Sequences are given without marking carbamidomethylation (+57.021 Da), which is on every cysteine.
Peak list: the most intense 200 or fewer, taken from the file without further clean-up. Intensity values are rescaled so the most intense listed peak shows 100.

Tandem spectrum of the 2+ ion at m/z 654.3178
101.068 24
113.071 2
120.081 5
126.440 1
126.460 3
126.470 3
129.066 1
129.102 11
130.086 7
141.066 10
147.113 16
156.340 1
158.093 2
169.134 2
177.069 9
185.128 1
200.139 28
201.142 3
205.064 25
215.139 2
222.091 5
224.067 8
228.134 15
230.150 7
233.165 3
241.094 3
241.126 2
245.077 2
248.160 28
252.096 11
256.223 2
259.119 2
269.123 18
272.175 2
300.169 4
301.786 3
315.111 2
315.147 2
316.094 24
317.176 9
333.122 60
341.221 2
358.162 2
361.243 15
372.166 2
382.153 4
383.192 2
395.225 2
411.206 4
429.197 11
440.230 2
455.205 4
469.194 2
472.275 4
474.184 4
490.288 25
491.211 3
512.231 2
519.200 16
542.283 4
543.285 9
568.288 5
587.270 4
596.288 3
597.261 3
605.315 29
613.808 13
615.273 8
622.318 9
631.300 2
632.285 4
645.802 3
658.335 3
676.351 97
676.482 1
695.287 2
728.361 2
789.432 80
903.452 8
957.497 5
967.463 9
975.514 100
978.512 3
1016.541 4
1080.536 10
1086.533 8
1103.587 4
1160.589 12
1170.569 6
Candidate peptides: {"M[Oxidation]GQWLADELTK": 0.99}
Molecular formula: C57H90N14O19S | Matched intensity: 74% | Bond coverage: 10 of 10 | Species: Sordaria macrospora | Neutral mass: 1306.621 Da | Stretches of unproven order: none
Ion assignments: y8 975.514, y6 676.351, y7 789.432, b3 333.122, y5 605.315, y2 248.160, b2 205.064, y4 490.288, b3-NH3 316.094, b3-CH4SO 269.123, y1 147.113, b4 519.200, y3 361.243, y10 1160.589, y1-H2O 129.102, LADE internal 429.197, b2-CH4SO 141.066, a2 177.069, prec-CH4SO^2+ 622.318, y9-H2O^2+ 543.285, y9-NH3 1086.533, y2-H2O 230.150, y1-NH3 130.086, y8-H2O 957.497, b5-CH4SO 568.288, b5 632.285, y4-H2O 472.275, y9 1103.587, WL internal 300.169, b4-CH4SO 455.205, y6-H2O 658.335, prec-NH3^2+ 645.802, b3-H2O 315.111, QW internal 315.147, WL-CO internal 272.175, GQW internal 372.166, DEL internal 358.162, LT internal 215.139, y7^2+ 395.225, DE internal 245.077, LA internal 185.128

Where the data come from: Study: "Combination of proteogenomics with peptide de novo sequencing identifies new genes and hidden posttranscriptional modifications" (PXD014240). The biological source of the sample is Sordaria macrospora. Digestion protease: trypsin.